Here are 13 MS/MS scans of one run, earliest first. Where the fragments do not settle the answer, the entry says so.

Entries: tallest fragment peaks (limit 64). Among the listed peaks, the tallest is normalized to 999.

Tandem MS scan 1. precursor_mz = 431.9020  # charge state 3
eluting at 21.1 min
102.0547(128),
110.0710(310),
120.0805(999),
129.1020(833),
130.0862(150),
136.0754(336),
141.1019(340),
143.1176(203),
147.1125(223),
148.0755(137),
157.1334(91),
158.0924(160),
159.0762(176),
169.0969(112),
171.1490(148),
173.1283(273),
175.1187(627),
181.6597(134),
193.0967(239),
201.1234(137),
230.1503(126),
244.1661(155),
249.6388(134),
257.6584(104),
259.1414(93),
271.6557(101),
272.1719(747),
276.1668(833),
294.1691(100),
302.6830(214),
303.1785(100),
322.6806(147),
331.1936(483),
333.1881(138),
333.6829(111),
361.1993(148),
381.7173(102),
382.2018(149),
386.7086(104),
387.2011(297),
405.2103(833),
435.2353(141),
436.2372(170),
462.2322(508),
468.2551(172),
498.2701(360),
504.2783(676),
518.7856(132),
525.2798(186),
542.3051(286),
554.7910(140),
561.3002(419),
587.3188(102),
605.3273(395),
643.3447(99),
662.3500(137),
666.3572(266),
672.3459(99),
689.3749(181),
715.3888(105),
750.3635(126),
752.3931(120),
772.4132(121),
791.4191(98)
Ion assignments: 120.0805 = Imm-F, 405.2103 = y3, 276.1668 = y2, 504.2783 = y4, 175.1187 = y1, 605.3273 = y5, 387.2011 = y3-18, 542.3051 = b4, 173.1283 = int(TV-28), 525.2798 = b4-17, 689.3749 = b5, 158.0924 = y1-17, 554.7910 = y9(2+), 201.1234 = int(TV), 102.0547 = Imm-E, 772.4132 = b6-18, 752.3931 = y6, 386.7086 = b6-18(2+), 587.3188 = y5-18, 271.6557 = b4(2+), 672.3459 = b5-17, 259.1414 = y2-17
Peptide candidates:
1. [Carbamidomethyl]-KRAEFTVETR, probability 65%

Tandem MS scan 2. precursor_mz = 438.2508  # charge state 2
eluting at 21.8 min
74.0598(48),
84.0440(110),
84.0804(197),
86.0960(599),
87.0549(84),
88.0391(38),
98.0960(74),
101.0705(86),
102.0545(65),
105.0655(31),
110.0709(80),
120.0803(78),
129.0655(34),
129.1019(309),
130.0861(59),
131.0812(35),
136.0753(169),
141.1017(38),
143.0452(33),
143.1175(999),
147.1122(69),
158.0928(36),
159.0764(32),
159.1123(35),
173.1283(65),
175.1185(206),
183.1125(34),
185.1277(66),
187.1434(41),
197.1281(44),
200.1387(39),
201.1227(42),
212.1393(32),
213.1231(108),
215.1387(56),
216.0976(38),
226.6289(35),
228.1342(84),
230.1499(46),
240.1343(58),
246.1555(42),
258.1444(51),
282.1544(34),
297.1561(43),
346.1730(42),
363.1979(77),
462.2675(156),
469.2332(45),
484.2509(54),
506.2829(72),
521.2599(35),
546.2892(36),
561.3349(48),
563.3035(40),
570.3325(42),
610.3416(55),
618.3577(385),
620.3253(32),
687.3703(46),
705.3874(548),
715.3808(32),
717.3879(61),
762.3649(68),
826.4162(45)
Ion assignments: 143.1175 = a1, 86.0960 = Imm-L/I, 705.3874 = y7, 618.3577 = y6, 175.1185 = y1, 462.2675 = y4, 363.1979 = y3, 173.1283 = int(VT-28), 240.1343 = b2-18, 258.1444 = b2, 561.3349 = y5, 74.0598 = Imm-T, 687.3703 = y7-18, 230.1499 = a2, 297.1561 = b3-18, 201.1227 = int(VT), 346.1730 = y3-17, 158.0928 = y1-17, 183.1125 = int(VT-18)
Peptide candidates:
1. [Carbamidomethyl]-LSGVVTSR, probability 85%
Mods: carbamidomethylation on the N-terminus | Precursor mass error: -0.2 ppm

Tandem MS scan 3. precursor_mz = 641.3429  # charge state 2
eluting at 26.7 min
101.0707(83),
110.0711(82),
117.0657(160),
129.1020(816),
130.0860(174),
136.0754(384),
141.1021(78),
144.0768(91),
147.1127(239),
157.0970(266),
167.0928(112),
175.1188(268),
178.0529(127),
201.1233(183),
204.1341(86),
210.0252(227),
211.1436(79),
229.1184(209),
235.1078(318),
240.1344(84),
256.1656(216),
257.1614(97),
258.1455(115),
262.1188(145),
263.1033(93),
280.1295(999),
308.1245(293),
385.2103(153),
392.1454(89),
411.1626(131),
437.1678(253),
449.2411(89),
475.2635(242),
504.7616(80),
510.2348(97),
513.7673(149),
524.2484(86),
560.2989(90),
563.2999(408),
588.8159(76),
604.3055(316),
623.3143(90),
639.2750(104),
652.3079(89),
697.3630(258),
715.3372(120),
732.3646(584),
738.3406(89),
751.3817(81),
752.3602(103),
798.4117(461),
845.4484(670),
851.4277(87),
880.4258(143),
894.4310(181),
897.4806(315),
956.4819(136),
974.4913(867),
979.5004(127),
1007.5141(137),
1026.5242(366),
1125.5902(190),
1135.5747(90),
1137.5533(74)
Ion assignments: 129.1020 = a2, 798.4117 = y6, 563.2999 = y9(2+), 1026.5242 = y8, 897.4806 = y7, 157.0970 = b2, 697.3630 = y5, 147.1127 = y1, 256.1656 = b3, 1125.5902 = y9, 894.4310 = b8, 130.0860 = y1-17, 385.2103 = b4, 513.7673 = y8(2+), 1007.5141 = b9, 411.1626 = int(THD[Carbamidomethyl]), 258.1455 = y2-17, 257.1614 = y2-18, 510.2348 = int(VTHD[Carbamidomethyl]), 1135.5747 = b10, 560.2989 = y4, 449.2411 = y7(2+), 524.2484 = int(THD[Carbamidomethyl]L), 101.0707 = Imm-Q, 110.0711 = Imm-H, 504.7616 = y8-18(2+)
Peptide candidates:
1. GVVEVTHD[Carbamidomethyl]LQK, probability 65%
2. GVVEVTH[Carbamidomethyl]DLQK, probability 10%
Same sequence; the site is what is uncertain.

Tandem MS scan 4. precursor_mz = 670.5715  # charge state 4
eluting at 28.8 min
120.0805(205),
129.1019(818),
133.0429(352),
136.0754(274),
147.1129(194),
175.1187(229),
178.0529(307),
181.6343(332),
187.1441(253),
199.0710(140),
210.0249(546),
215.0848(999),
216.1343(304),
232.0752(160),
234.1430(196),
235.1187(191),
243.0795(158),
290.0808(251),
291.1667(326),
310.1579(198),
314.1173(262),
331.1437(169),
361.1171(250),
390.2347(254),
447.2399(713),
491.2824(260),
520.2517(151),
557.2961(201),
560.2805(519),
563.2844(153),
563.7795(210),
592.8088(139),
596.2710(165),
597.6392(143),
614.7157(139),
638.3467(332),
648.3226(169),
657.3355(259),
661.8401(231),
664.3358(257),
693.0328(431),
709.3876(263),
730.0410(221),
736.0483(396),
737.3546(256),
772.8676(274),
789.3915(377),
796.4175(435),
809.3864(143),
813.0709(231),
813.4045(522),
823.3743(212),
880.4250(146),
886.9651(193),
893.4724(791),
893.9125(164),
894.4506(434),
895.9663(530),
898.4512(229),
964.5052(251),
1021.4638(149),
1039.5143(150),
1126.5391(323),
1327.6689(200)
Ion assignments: 215.0848 = a2, 129.1019 = y1-18, 893.4724 = y9, 447.2399 = y9(2+), 895.9663 = y17(2+), 813.4045 = y23(3+) 13C, 796.4175 = y8, 693.0328 = y20(3+), 736.0483 = y21(3+), 789.3915 = y22(3+), 133.0429 = Imm-C(cam), 638.3467 = y6, 291.1667 = y3, 216.1343 = y2-18, 709.3876 = y7, 314.1173 = b3, 491.2824 = y5, 664.3358 = y13(2+), 390.2347 = y4, 290.0808 = int(C[Carbamidomethyl]E), 964.5052 = y10, 361.1171 = int(AC[Carbamidomethyl]E), 813.0709 = y23(3+), 120.0805 = Imm-F, 1327.6689 = y13, 234.1430 = y2, 147.1129 = y1, 886.9651 = y17-18(2+), 235.1187 = int(PH), 331.1437 = int(VAC[Carbamidomethyl]), 596.2710 = b16(3+), 893.9125 = b16(2+), 232.0752 = int(AC[Carbamidomethyl]), 243.0795 = b2, 1021.4638 = b19(2+), 597.6392 = y17(3+)
Peptide candidates:
1. C[Pyro-carbamidomethyl]VAC[Carbamidomethyl]EASKPTHKPHEAPSAFTVGSK, probability 75%

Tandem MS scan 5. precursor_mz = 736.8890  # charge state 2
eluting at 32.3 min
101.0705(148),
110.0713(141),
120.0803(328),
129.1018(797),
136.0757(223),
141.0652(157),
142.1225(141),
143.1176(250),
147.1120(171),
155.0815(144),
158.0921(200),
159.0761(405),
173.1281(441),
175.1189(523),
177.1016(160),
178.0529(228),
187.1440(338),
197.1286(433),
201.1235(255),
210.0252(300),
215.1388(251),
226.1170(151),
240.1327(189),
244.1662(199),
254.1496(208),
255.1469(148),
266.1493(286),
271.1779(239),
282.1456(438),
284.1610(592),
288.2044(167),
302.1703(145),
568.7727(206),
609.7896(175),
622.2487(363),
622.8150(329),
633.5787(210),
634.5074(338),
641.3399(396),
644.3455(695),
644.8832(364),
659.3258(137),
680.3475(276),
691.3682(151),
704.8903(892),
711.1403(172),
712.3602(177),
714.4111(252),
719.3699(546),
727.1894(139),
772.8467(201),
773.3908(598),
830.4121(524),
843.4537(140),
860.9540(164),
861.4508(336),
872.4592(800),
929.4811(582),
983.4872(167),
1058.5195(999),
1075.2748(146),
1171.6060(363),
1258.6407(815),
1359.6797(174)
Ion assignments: 1058.5195 = y8, 1258.6407 = y10, 872.4592 = y7, 644.3455 = y5, 773.3908 = y6, 284.1610 = b3-18, 175.1189 = y1, 197.1286 = b2-18, 1171.6060 = y9, 187.1440 = a2, 680.3475 = y11(2+), 215.1388 = b2, 271.1779 = y2-17, 158.0921 = y1-17, 1359.6797 = y11, 288.2044 = y2, 101.0705 = Imm-Q, 302.1703 = b3
Peptide candidates:
1. ITSLE[Carbamidomethyl]VENQNLR, probability 35%
2. ITSLEVE[Carbamidomethyl]NQNLR, probability 35%
Same sequence; the site is what is uncertain.

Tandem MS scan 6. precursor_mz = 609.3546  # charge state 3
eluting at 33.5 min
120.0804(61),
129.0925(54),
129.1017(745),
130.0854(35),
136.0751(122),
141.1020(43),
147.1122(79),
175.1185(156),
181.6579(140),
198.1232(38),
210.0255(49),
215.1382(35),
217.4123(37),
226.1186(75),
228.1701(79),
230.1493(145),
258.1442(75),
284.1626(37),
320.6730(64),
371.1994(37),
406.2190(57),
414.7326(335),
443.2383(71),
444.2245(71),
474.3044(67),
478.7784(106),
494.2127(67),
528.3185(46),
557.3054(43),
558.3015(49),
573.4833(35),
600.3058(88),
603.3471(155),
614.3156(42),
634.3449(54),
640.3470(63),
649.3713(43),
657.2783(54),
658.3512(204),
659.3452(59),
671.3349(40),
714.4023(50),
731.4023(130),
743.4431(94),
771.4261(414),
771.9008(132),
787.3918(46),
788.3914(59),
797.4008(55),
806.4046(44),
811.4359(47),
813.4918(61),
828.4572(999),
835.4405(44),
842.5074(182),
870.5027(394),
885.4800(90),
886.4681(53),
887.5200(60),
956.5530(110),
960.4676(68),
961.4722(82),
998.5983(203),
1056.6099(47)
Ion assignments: 828.4572 = y7, 771.4261 = b6, 870.5027 = b7, 414.7326 = y7(2+), 658.3512 = b5, 998.5983 = b8, 842.5074 = a7, 175.1185 = y1, 603.3471 = y5, 731.4023 = y6, 956.5530 = y8, 478.7784 = y8(2+), 743.4431 = a6, 228.1701 = int(VK), 226.1186 = int(PQ), 444.2245 = b3, 474.3044 = y4, 320.6730 = b5-18(2+), 640.3470 = b5-18, 406.2190 = y7-17(2+), 811.4359 = y7-17, 528.3185 = y9(2+), 557.3054 = b4, 198.1232 = int(PQ-28), 215.1382 = int(IT)
Peptide candidates:
1. RTE[Carbamidomethyl]ITIVKPQESVLR, probability 40%
2. [Carbamidomethyl]-RTEITIVKPQESVLR, probability 30%
Same sequence; the site is what is uncertain.

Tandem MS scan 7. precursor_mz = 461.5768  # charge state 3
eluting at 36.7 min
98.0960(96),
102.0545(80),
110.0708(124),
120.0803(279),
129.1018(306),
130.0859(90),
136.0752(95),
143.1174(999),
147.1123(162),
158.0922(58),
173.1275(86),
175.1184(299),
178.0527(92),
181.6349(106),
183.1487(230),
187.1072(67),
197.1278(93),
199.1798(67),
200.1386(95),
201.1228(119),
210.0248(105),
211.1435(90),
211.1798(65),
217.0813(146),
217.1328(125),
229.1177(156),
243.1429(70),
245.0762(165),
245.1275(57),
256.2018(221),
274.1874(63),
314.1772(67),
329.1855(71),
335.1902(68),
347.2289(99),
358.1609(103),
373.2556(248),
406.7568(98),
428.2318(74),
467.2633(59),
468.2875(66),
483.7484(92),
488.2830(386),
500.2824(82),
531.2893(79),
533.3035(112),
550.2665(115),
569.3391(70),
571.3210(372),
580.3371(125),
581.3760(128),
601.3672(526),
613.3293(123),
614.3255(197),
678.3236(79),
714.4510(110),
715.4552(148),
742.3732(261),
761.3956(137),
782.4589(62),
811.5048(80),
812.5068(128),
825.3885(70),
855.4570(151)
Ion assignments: 143.1174 = a1, 129.1018 = y1-18, 742.3732 = y6, 256.2018 = a2, 147.1123 = y1, 855.4570 = y7, 110.0708 = Imm-H, 613.3293 = y5, 550.2665 = y9(2+), 358.1609 = int(LDE), 347.2289 = y3, 483.7484 = y8-18(2+), 130.0859 = y1-17, 102.0545 = Imm-E, 428.2318 = y7(2+), 467.2633 = y4-17
Peptide candidates:
1. [Carbamidomethyl]-ILDEIEEHSIK, probability 65%

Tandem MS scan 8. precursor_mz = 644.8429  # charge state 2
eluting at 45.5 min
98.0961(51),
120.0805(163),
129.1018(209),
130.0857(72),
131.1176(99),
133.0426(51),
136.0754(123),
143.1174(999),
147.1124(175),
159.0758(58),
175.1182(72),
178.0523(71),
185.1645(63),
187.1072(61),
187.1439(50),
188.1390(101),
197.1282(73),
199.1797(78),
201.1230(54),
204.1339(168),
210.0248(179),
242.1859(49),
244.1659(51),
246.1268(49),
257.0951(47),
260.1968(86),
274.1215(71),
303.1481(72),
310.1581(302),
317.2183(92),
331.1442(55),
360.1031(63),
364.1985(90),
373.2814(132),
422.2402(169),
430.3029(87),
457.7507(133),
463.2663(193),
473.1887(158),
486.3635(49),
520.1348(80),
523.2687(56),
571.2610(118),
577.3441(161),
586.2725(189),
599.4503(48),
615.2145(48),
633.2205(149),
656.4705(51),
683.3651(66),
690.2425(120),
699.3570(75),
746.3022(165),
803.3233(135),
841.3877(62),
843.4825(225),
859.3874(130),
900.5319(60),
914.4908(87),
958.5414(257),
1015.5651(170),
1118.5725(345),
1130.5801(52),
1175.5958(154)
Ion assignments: 129.1018 = y1-18, 147.1124 = y1, 1015.5651 = y8, 1175.5958 = y9, 803.3233 = b6, 373.2814 = y3, 690.2425 = b5, 260.1968 = y2, 130.0857 = y1-17, 274.1215 = b2, 900.5319 = y7, 133.0426 = Imm-C(cam), 486.3635 = y4, 242.1859 = y2-18, 246.1268 = a2, 599.4503 = y5
Peptide candidates:
1. IC[Carbamidomethyl]DD[Carbamidomethyl]ELILIK, probability 35%
2. IC[Carbamidomethyl]DDE[Carbamidomethyl]LILIK, probability 35%
Same sequence; the site is what is uncertain.

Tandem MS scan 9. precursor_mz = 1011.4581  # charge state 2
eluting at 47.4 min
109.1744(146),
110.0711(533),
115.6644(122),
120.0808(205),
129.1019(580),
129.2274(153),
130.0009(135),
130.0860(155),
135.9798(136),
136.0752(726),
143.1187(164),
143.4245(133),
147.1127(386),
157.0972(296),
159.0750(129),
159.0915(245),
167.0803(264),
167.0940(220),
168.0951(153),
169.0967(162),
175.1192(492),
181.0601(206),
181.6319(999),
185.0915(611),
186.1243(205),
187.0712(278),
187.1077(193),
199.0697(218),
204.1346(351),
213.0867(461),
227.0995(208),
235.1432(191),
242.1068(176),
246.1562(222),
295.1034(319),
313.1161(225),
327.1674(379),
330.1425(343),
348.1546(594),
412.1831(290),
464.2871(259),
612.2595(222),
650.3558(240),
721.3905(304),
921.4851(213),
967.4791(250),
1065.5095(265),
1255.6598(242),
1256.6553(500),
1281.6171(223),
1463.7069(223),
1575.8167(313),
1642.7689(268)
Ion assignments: 204.1346 = y1, 721.3905 = y6, 412.1831 = b5-18, 1065.5095 = y10, 464.2871 = y3, 159.0915 = Imm-W, 650.3558 = y5, 1463.7069 = y13, 199.0697 = b2-18, 921.4851 = y8, 120.0808 = Imm-F, 186.1243 = y1-18, 187.1077 = y1-17
Peptide candidates:
1. ESGVGEPDWSGAEAGEFLK[Carbamidomethyl], probability 30%

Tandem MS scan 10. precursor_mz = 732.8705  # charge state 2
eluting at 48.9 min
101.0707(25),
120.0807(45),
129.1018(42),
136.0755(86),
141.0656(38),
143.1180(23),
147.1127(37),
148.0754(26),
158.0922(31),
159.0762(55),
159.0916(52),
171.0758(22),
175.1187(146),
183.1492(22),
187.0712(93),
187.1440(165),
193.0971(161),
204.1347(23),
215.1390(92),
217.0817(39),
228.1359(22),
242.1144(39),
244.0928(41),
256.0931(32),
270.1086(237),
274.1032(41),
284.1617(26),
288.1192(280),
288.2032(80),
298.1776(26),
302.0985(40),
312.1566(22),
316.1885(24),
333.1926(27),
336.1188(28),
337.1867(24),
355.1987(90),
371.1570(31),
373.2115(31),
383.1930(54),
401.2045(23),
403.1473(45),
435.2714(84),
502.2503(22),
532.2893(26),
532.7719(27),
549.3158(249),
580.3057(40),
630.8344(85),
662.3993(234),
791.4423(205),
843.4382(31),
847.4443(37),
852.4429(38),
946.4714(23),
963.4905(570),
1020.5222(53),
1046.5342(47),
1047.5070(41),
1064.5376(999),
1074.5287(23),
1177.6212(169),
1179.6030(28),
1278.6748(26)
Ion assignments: 1064.5376 = y8, 963.4905 = y7, 288.1192 = b3, 549.3158 = y4, 270.1086 = b3-18, 662.3993 = y5, 791.4423 = y6, 1177.6212 = y9, 187.1440 = int(TL-28), 175.1187 = y1, 187.0712 = b2, 215.1390 = int(TL), 630.8344 = y10-18(2+), 435.2714 = y3, 288.2032 = y2, 159.0762 = a2, 383.1930 = b4-18, 1046.5342 = y8-18, 120.0807 = Imm-F, 403.1473 = int(TD[Carbamidomethyl]E), 1047.5070 = y8-17, 274.1032 = int(TD[Carbamidomethyl]), 580.3057 = y9-18(2+), 302.0985 = int(D[Carbamidomethyl]E), 217.0817 = int(DT), 256.0931 = int(TD[Carbamidomethyl]-18), 158.0922 = y1-17, 373.2115 = a4, 532.7719 = y8(2+), 298.1776 = int(TLT-18), 1278.6748 = y10, 532.2893 = y4-17, 316.1885 = int(TLT), 401.2045 = b4, 946.4714 = y7-17, 228.1359 = int(IN), 502.2503 = b5
Peptide candidates:
1. ADTLTD[Carbamidomethyl]EINFLR, probability 75%

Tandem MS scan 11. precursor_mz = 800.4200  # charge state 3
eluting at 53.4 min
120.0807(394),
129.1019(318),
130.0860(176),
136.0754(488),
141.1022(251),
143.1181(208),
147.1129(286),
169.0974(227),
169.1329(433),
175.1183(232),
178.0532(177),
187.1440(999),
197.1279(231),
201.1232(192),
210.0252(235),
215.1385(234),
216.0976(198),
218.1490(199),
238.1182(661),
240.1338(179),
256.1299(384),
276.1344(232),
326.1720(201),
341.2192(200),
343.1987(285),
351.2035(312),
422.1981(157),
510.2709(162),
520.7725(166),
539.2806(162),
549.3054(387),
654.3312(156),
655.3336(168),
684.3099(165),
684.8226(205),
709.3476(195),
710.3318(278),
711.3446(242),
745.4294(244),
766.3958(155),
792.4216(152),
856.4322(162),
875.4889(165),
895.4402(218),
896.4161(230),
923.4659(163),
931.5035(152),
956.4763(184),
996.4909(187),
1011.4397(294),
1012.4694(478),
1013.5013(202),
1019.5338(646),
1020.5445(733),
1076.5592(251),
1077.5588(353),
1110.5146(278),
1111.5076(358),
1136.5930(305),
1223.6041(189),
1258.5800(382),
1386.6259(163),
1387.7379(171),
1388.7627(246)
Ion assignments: 1020.5445 = y9 13C, 1019.5338 = y9, 120.0807 = Imm-F, 129.1019 = y1-18, 147.1129 = y1, 896.4161 = b10-17, 895.4402 = b10-18, 218.1490 = y2, 216.0976 = b2, 201.1232 = y2-17, 130.0860 = y1-17, 1387.7379 = y13, 510.2709 = y9(2+), 856.4322 = b9, 654.3312 = b7
Peptide candidates:
1. [Carbamidomethyl]-ASGPGLNTTGVPASLPVEFTIDAK, probability 25%

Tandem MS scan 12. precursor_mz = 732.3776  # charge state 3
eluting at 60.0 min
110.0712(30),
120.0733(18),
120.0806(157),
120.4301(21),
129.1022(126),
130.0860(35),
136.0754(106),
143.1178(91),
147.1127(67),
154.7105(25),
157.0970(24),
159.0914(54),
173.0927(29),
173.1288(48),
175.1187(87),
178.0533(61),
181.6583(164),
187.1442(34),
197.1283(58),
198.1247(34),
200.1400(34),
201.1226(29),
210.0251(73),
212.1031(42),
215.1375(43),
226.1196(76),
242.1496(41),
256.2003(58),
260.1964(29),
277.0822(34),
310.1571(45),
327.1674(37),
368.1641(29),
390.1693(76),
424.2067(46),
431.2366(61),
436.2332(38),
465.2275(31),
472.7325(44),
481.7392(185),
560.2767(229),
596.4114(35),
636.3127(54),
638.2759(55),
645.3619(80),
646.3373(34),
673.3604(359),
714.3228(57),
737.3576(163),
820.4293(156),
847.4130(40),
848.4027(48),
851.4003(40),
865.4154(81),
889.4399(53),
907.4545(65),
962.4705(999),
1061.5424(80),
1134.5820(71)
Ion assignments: 962.4705 = y8, 673.3604 = b5, 560.2767 = b4, 481.7392 = y8(2+), 737.3576 = y6, 120.0806 = Imm-F, 820.4293 = b6, 143.1178 = a1, 175.1187 = y1, 865.4154 = y7, 1061.5424 = y9, 645.3619 = a5, 390.1693 = int(IM[Oxidation]E), 226.1196 = int(PQ), 1134.5820 = b9, 907.4545 = b7, 431.2366 = b3, 256.2003 = a2, 197.1283 = int(VP), 636.3127 = y5, 889.4399 = b7-18, 848.4027 = y7-17, 424.2067 = y7-18(2+), 472.7325 = y8-18(2+), 847.4130 = y7-18, 436.2332 = y3, 327.1674 = int(PQT), 198.1247 = int(PQ-28), 173.0927 = int(TA)
Peptide candidates:
1. [Carbamidomethyl]-IIM[Oxidation]ELFSNIVPQTAENFR, probability 75%

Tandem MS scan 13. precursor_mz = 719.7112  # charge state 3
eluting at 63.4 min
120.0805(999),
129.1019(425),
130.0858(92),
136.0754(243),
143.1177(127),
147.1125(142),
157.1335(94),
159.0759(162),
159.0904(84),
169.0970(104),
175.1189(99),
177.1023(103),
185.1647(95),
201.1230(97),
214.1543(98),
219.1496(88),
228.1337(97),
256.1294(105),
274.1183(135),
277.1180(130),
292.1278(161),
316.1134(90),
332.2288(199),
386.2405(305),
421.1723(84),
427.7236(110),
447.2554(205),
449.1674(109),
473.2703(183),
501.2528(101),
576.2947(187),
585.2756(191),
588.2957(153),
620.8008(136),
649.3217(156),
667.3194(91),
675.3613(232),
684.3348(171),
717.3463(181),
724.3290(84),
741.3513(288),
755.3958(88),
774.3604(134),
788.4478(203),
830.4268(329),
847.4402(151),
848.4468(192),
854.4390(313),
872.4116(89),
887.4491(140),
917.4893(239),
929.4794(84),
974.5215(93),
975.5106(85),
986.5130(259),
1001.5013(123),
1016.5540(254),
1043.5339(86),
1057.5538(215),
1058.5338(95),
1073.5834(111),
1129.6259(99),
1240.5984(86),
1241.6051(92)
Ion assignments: 120.0805 = Imm-F, 129.1019 = y1-18, 830.4268 = y8, 854.4390 = b9, 386.2405 = y4, 741.3513 = b8, 986.5130 = y10, 1057.5538 = y11, 473.2703 = y5, 717.3463 = y7, 684.3348 = b7, 588.2957 = y6, 147.1125 = y1, 143.1177 = a1, 1001.5013 = b10, 256.1294 = int(SPA), 169.0970 = int(PA), 214.1543 = a2, 228.1337 = y5-18(2+), 201.1230 = y2-17, 130.0858 = y1-17, 929.4794 = y9, 724.3290 = b8-17
Peptide candidates:
1. [Carbamidomethyl]-LAGGNDVGIFVAGVLEDSPAAK, probability 50%
2. LAGGND[Carbamidomethyl]VGIFVAGVLEDSPAAK, probability 20%
Same sequence; the site is what is uncertain.

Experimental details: The biological source of the sample is Mus musculus. Experimental condition: material: keratinocytes; genotype: Cre-inducible TurboID-MAP3K1 transgenic. Cleavage enzyme: trypsin. Precursors were fragmented using HCD; instrument: Orbitrap Eclipse.